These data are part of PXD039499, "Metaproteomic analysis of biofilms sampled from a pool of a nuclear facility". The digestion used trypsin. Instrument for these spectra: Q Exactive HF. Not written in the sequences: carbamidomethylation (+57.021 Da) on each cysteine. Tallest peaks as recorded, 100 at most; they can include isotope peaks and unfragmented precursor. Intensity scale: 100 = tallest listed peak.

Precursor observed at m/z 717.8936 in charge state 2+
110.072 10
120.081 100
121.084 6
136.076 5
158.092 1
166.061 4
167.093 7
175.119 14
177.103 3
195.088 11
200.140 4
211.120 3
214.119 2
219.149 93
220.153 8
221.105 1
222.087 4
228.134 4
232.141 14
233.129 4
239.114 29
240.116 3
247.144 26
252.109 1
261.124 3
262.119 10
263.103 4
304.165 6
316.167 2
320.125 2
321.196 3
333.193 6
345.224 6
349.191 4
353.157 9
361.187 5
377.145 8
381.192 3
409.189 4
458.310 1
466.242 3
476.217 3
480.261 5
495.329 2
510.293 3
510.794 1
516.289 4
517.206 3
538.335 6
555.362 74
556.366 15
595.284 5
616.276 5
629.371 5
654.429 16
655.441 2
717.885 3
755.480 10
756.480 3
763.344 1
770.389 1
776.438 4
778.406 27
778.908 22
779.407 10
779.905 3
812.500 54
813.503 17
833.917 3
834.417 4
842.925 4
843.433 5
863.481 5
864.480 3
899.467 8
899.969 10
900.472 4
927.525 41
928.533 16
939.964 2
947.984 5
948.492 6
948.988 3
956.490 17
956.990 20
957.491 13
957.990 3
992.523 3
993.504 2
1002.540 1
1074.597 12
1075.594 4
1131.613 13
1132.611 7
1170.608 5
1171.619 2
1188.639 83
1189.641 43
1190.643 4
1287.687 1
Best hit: FVGGFDGTVPLLGR, probability 0.99
PTMs: none
Elemental formula: C67H103N17O18
Cleavages seen: 12 of 13
Precursor neutral mass: 1433.773 Da
Order not fixed by the main ion series: F1-V2
Assignments: 120.08: imm(F), 219.15: a2, 1188.64: y12, 555.36: y5, 812.50: y8, 1189.64: y12 isotope, 927.53: y9, 247.14: b2, 813.50: y8 isotope, 654.43: y6, 928.53: y9 isotope, 556.37: y5 isotope, 175.12: y1, 232.14: y2, 1131.61: y11, 1074.60: y10, 262.12: int. GGF, 755.48: y7, 220.15: a2 isotope, 377.15: int. GGFD, 1132.61: y11 isotope, 333.19: a4, 345.22: y3, 304.17: b3, 538.34: y5-NH3, 121.08: imm(F) isotope, 361.19: b4, 1075.59: y10 isotope, 263.10: int. FD, 1190.64: y12 2nd isotope, 756.48: y7 isotope, 214.12: int. VGG, 320.13: int. GFD, 158.09: y1-NH3, 458.31: y4, 763.34: b8-H2O